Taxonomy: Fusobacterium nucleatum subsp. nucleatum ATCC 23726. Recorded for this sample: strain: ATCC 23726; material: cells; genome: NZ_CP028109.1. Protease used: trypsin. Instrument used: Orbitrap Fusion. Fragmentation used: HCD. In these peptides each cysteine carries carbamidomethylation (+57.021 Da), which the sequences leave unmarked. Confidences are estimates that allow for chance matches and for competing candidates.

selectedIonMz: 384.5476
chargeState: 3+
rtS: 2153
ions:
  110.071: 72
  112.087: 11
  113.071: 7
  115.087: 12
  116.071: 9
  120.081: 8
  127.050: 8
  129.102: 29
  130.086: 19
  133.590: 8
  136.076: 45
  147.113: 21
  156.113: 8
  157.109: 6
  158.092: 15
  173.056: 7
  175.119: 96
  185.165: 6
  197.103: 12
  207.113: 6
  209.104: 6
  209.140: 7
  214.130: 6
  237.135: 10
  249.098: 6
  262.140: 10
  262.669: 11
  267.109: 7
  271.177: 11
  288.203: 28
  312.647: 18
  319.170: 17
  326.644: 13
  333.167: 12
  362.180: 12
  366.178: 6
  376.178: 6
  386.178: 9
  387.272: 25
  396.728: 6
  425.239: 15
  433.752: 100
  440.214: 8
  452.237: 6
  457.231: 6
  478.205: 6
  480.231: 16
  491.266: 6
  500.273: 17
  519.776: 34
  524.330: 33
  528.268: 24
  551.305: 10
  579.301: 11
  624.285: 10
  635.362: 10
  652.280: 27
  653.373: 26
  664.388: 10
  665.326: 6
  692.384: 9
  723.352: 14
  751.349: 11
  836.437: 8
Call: IGDGREHVLR (confidence 99%)
Mods: none; Formula: C48H82N18O15; Calculated monoisotopic mass: 1150.6207 Da; Mass error: +0.2 ppm; Intensity explained: 55%; Backbone bonds with an ion: 8 of 9; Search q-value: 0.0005; Protein match: Dihydroorotate dehydrogenase B (NAD(+)), electron transfer subunit (pyrK, P58884); Species: Fusobacterium nucleatum; Measured neutral mass: 1150.621 Da
Marked peaks: 433.752 y7++, 175.119 y1, 110.071 imm H, 519.776 y9++, 524.330 y4, 288.203 y2, 653.373 y5, 387.272 y3, 480.231 int(GREH), 425.239 y7-NH3++, 158.092 y1-NH3, 112.087 imm R-NH3, 271.177 y2-NH3, 262.669 y4++, 635.362 y5-H2O, 237.135 int(HV), 386.178 int(GDGR), 267.109 int(EH), 209.140 int(HV-CO), 173.056 int(GD), 396.728 y6-NH3++, 491.266 y8++, 157.109 y1-H2O, 249.098 int(EH-H2O), 366.178 int(EHV), 214.130 int(GR)